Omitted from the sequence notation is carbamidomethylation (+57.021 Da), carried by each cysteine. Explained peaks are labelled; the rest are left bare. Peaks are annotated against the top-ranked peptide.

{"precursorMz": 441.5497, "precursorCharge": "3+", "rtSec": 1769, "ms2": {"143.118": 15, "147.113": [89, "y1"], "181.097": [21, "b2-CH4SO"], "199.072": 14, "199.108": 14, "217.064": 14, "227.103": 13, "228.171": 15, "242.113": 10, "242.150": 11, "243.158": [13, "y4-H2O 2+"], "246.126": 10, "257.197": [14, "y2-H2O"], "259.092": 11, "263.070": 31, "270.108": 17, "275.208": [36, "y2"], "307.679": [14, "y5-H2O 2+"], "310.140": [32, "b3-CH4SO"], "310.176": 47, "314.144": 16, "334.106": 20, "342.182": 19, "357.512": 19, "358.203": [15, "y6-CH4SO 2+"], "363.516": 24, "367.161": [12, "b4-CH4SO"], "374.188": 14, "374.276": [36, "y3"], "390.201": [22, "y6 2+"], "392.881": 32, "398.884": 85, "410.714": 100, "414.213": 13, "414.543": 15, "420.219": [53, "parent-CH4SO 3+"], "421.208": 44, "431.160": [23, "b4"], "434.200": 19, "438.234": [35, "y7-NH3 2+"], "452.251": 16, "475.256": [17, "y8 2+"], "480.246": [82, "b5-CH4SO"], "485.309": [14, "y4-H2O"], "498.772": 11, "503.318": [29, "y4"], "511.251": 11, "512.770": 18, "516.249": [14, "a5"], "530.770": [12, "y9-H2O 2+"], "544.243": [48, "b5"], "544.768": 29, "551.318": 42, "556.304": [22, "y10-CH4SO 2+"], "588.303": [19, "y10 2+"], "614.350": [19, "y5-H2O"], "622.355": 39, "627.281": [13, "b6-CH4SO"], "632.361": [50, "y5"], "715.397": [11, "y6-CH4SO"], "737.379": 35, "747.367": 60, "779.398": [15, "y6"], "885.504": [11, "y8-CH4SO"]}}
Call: M[Oxidation]PEGLM[Oxidation]EEVKK
Estimated confidence: 99%
Modifications: oxidation on M1 and oxidation on M6 | Molecular formula: C55H95N13O20S2 | Calculated monoisotopic mass: 1321.6258 Da | Bonds covered: 9 of 10 | Observed mass: 1321.627 Da

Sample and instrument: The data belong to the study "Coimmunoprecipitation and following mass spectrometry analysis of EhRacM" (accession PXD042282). Taxon: Entamoeba histolytica HM-1:IMSS. Sample details: strain: HM-1:IMSS; material: trophozoites; genotype: empty vector (pEhEx-HA mock); treatment: DSP crosslinking; medium: BIS medium; extract: anti-HA co-immunoprecipitation eluate. Proteolytic enzyme: trypsin. Instrument | Orbitrap Fusion Lumos.